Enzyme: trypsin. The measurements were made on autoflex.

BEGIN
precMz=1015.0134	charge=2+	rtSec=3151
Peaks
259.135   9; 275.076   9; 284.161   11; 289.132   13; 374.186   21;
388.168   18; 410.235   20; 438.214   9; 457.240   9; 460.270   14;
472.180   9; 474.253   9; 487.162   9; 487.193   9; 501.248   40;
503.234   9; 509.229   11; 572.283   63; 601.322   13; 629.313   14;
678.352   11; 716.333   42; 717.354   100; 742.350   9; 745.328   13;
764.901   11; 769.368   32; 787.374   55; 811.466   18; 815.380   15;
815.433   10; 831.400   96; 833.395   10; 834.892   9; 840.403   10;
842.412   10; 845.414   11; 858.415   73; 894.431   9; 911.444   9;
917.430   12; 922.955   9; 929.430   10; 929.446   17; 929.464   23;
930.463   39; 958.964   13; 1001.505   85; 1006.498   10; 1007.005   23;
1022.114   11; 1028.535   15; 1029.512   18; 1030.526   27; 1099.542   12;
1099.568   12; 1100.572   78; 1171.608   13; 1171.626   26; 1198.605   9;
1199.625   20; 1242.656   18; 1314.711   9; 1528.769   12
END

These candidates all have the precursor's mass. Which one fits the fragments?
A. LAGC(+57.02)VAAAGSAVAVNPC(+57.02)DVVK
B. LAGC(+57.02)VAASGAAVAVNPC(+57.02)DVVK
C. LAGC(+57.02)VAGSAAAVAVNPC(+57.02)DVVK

C.

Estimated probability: 0.99
Peak annotations:
460.27: y4
717.35: y6
831.40: y7
930.46: y8
1001.51: y9
1100.57: y10
1171.61: y11
1242.66: y12
1528.77: y16
764.90: y16^2
894.43: y18^2
922.96: y19^2
501.25: b5
572.28: b6
629.31: b7
716.33: b8
787.37: b9
858.42: b10
929.45: b11
1028.54: b12
1099.57: b13
1198.61: b14
769.37: b9-18
840.40: b10-18
911.44: b11-18
1006.50: prec-17^2
472.18: internal-PC(+57.02)DV
487.16: internal-NPC(+57.02)D